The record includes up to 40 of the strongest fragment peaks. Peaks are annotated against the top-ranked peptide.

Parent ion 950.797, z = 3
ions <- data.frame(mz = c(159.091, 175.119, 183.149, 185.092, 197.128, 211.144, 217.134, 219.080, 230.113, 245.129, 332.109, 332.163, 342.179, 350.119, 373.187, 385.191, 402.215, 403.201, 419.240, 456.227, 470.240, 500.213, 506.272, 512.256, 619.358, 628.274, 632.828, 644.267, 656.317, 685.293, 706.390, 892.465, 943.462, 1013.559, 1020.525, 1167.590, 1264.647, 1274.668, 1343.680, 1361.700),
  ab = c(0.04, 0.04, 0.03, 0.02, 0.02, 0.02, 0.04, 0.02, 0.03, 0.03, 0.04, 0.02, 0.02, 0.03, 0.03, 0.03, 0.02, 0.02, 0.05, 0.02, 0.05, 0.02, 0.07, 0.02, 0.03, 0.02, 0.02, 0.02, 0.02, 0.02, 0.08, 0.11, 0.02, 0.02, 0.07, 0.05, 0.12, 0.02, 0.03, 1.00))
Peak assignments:
m/z 175.119: y1 +R
m/z 419.240: y3 +PF
m/z 506.272: y4 +S
m/z 619.358: y5 +L
m/z 706.390: y6 +S
m/z 892.465: y7 +W
m/z 1020.525: y8 +Q
m/z 1167.590: y9 +F
m/z 1264.647: y10 +P
m/z 632.828: y10^2
m/z 1361.700: y11 +P
m/z 219.080: b2 +MS
m/z 350.119: b3 +M
m/z 402.215: y3-NH3
m/z 245.129: y4-NH3^2
m/z 1343.680: y11-H2O
m/z 332.109: b3-H2O
m/z 183.149: int LP-CO
m/z 185.092: int SP
m/z 211.144: int LP
m/z 230.113: int AAS
m/z 332.163: int SML
m/z 342.179: int PPF
m/z 373.187: int PFQ
m/z 403.201: int SMLA
m/z 470.240: int PPFQ
m/z 500.213: int PTWD
m/z 628.274: int PTWDQ
m/z 656.317: int PPFQW
m/z 159.091: immonium W
Assignment: MSMLAASGPTWDQLPPFQWSLSPFR
Estimated confidence: very high
Modifications: none
Calculated mass: 2849.3669 Da
Explained intensity: 91%
Bond coverage: 12 of 24
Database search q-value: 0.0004
Source protein: Phospholipase B-like (Plbd2, G3I6T1)
Precursor neutral mass: 2849.369 Da

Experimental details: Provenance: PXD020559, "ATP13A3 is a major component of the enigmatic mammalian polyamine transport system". The origin of the sample is Cricetulus griseus. Experimental condition: strain: CHO cells; material: cells; extract: membrane fraction. Proteolysis: trypsin. Acquisition was done on Q Exactive HF. Where isotope peaks gave a fragment's charge, it was converted to its singly charged m/z.